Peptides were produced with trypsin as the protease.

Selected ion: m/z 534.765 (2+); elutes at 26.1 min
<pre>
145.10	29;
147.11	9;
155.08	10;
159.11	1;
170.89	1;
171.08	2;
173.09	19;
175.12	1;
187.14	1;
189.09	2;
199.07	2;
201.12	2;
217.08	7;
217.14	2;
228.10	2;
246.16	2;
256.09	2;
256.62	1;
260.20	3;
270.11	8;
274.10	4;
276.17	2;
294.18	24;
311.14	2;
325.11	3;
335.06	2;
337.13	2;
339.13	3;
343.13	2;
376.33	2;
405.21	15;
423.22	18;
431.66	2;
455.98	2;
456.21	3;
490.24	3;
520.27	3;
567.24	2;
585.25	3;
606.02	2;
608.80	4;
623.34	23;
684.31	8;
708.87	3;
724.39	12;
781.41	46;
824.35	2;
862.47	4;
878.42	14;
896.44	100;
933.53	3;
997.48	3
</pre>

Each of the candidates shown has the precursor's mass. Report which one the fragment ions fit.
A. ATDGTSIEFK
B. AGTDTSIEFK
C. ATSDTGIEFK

Answer: A

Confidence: secure, 99%
Matched peaks: y1 +K (147.11); y2 +F (294.18); y3 +E (423.22); y5 +SI (623.34); y6 +T (724.39); y7 +G (781.41); y8 +D (896.44); y9 +T (997.48); b2 +AT (173.09); y2-H2O (276.17); y3-H2O (405.21); y8-H2O (878.42); y9-H2O++ (490.24); b2-H2O (155.08); b3-H2O (270.11); a2 (145.10); internal TS-H2O (171.08); internal TS (189.09); internal TD-H2O (199.07); internal SI (201.12); internal TD (217.08); internal TDG-H2O (256.09); internal TDG (274.10)